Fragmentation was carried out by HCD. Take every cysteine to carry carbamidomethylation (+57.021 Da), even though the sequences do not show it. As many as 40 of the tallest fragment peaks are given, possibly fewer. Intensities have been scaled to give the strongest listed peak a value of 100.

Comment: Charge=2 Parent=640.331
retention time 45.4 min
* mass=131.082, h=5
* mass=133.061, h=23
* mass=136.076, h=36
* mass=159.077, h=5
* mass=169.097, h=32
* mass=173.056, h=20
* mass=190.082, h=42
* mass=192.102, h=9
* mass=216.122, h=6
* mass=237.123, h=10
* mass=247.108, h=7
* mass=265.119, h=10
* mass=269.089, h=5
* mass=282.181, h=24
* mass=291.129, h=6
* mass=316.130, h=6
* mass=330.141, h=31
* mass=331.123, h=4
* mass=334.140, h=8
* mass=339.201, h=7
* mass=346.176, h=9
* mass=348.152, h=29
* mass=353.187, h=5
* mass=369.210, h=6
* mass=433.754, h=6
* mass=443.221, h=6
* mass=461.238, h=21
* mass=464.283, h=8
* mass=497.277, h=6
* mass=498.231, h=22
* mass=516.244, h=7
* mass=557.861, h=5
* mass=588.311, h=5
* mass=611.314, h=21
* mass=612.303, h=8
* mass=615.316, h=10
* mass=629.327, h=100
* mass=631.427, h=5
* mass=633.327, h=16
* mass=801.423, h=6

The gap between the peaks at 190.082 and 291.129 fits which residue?
The observed gap, 101.047, agrees with the residue mass of threonine (T), 101.048.

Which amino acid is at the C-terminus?
N, asparagine.

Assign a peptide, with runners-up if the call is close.
1) YTSVSLPAIGTGN 99%

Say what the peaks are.
131.082 is int. GT-28, 133.061 is y1, 136.076 is imm(Y), 159.077 is int. GT, 169.097 is int. PA, 173.056 is y2-17, 190.082 is y2, 237.123 is a2, 247.108 is b2-18, 265.119 is b2, 282.181 is int. LPA, 291.129 is y3, 330.141 is y4-18, 331.123 is y4-17, 334.140 is b3-18, 339.201 is int. PAIG, 348.152 is y4, 443.221 is y5-18, 461.238 is y5, 611.314 is y7-18, 612.303 is y7-17, 629.327 is y7, 633.327 is b6-18, 801.423 is b8-18